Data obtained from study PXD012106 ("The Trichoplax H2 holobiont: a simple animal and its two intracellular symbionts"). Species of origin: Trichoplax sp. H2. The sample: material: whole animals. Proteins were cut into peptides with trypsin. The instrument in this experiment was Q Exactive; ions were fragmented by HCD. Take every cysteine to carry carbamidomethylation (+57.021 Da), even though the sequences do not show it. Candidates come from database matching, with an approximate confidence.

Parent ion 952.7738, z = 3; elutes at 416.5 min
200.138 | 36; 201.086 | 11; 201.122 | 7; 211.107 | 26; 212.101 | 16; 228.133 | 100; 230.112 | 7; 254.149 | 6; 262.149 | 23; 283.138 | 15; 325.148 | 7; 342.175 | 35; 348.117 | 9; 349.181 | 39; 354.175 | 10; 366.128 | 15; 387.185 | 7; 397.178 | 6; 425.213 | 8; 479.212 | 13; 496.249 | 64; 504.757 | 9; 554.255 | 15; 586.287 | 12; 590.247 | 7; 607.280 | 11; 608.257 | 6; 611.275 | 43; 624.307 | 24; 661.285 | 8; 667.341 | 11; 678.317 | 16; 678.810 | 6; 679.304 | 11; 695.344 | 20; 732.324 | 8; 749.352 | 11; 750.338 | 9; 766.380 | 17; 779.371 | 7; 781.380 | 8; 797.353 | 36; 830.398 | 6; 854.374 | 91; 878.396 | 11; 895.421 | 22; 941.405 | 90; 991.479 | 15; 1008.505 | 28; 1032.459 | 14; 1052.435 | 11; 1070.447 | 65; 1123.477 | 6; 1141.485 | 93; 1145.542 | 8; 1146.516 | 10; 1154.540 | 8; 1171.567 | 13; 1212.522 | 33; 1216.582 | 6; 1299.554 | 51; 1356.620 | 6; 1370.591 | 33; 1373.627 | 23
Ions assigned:
* 262.149 = y2 +SR
* 349.181 = y3 +S
* 496.249 = y4 +F
* 611.275 = y5 +D
* 797.353 = y6 +W
* 854.374 = y7 +G
* 941.405 = y8 +S
* 1070.447 = y9 +E
* 1141.485 = y10 +A
* 1212.522 = y11 +A
* 1299.554 = y12 +S
* 1370.591 = y13 +A
* 228.133 = b2 +NL
* 342.175 = b3 +N
* 624.307 = b6 +PNA
* 695.344 = b7 +A
* 766.380 = b8 +A
* 895.421 = b9 +E
* 1008.505 = b10 +L
* 1171.567 = b11 +Y
* 1373.627 = b13 +SD
* 1052.435 = y9-H2O
* 1123.477 = y10-H2O
* 211.107 = b2-NH3
* 325.148 = b3-NH3
* 607.280 = b6-NH3
* 678.317 = b7-NH3
* 749.352 = b8-NH3
* 878.396 = b9-NH3
* 991.479 = b10-NH3
* 1154.540 = b11-NH3
* 200.138 = a2
* 201.086 = int(AE)
* 212.101 = int(NP)
* 230.112 = int(ASA)
* 283.138 = int(PNA)
* 348.117 = int(YSD-H2O)
* 354.175 = int(PNAA)
* 366.128 = int(YSD)
* 387.185 = int(SDIA)
* 397.178 = int(NPNA)
* 425.213 = int(PNAAA)
* 479.212 = int(LYSD)
* 554.255 = int(PNAAAE)
Best candidate: NLNPNAAAELYSDIASAAESGWDFSSR
Match probability: 99%
Mods: none; Formula: C123H182N34O45; Monoisotopic mass: 2855.2998 Da; Explained intensity: 88%; Cleavages seen: 21 of 26; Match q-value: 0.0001; Source protein: Trehalase (TRIADDRAFT_64009, B3RZE8); Position in protein: 293-319; Measured neutral mass: 2855.300 Da; Order not fixed by the main ion series: N1-L2, P4-A6, S12-D13, S26-R27